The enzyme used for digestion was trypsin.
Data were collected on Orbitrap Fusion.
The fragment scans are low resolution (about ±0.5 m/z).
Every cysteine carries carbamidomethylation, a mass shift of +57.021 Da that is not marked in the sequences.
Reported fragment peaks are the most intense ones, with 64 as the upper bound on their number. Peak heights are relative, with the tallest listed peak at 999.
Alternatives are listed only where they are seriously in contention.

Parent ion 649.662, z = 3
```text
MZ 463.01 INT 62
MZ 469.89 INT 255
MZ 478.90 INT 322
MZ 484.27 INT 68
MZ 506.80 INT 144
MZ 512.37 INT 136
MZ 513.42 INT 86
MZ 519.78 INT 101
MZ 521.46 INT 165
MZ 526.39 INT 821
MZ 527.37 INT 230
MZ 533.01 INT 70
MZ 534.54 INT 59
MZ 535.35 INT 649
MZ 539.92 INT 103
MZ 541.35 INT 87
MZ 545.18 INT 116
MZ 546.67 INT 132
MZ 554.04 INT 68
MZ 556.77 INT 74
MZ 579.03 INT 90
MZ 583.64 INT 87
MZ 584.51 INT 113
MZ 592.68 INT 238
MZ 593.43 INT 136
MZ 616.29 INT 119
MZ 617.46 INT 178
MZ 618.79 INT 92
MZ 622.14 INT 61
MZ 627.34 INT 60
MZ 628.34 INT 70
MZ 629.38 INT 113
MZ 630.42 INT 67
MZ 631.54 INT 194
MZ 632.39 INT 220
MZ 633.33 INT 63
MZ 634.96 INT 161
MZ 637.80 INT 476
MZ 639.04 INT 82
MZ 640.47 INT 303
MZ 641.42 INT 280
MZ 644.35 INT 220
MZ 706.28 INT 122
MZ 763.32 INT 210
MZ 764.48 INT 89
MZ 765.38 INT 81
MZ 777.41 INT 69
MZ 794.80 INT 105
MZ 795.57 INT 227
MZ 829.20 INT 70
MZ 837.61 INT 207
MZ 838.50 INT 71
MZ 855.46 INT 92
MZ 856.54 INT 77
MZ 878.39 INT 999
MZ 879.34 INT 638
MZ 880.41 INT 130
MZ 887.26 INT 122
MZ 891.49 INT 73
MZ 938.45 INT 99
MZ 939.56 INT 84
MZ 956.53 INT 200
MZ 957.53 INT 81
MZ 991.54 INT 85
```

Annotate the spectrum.
763.32 y6; 878.39 y7 +D; 991.54 y8 +I; 546.67 y9^2 +T; 545.18 b4; 644.35 b5 +V; 855.46 b7 +PN; 956.53 b8 +T; 478.90 b8^2; 535.35 b9^2 +I; 837.61 b14^2; 627.34 b5-NH3; 526.39 b9-H2O^2; 764.48 y6 M+1; 879.34 y7 M+1; 957.53 b8 M+1

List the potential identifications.
RPQYVPNTIDDPNYVR, 99%

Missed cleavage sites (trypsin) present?
Zero missed sites.

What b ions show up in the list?
b4, b5, b7, b8, b9 and b14.

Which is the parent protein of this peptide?
2-isopropylmalate synthase (KP509_03G094500, A0A8T2V5S8), residues 68 to 83.

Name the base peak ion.
m/z 878.39: y7, the last 7 residues (DDPNYVR), charge 1+.